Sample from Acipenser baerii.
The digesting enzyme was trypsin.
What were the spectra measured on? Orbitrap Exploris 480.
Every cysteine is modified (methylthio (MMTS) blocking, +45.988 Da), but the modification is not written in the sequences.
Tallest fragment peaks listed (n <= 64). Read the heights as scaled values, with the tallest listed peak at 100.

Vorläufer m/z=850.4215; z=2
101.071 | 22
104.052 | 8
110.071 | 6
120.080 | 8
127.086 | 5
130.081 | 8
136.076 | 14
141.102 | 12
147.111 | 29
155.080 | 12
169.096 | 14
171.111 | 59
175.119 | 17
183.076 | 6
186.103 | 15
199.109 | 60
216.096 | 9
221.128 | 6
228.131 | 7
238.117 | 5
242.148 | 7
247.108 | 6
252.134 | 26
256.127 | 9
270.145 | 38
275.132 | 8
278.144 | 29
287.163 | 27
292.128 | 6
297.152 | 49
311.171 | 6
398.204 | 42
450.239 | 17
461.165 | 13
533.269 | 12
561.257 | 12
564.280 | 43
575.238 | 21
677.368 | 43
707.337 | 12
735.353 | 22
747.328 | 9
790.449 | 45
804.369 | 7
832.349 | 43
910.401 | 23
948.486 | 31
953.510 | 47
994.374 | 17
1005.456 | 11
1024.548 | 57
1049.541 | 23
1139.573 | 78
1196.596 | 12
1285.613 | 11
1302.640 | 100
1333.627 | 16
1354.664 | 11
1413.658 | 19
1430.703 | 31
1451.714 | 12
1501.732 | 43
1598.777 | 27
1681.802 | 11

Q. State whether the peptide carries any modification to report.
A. No.

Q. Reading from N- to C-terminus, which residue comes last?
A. K = lysine.

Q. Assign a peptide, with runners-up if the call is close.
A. TPAQYDAYLLNTAMK (confidence 99%)

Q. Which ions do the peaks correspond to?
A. 147.11 -> y1+; 450.24 -> y4+; 564.28 -> y5+; 677.37 -> y6+; 790.45 -> y7+; 953.51 -> y8+; 1024.55 -> y9+; 1139.57 -> y10+; 1302.64 -> y11+; 1430.70 -> y12+; 1501.73 -> y13+; 1598.78 -> y14+; 199.11 -> b2+; 270.15 -> b3+; 398.20 -> b4+; 561.26 -> b5+; 747.33 -> b7+; 910.40 -> b8+; 1285.61 -> y11-NH3+; 1413.66 -> y12-NH3+; 707.34 -> y12-NH3++; 252.13 -> b3-H2O+; 1005.46 -> b9-H2O+; 1333.63 -> b12-H2O+; 171.11 -> a2+; 242.15 -> a3+; 533.27 -> a5+; 141.10 -> internal-PA-CO; 169.10 -> internal-PA; 216.10 -> internal-NT; 292.13 -> internal-QY; 101.07 -> immonium Q; 104.05 -> immonium M; 136.08 -> immonium Y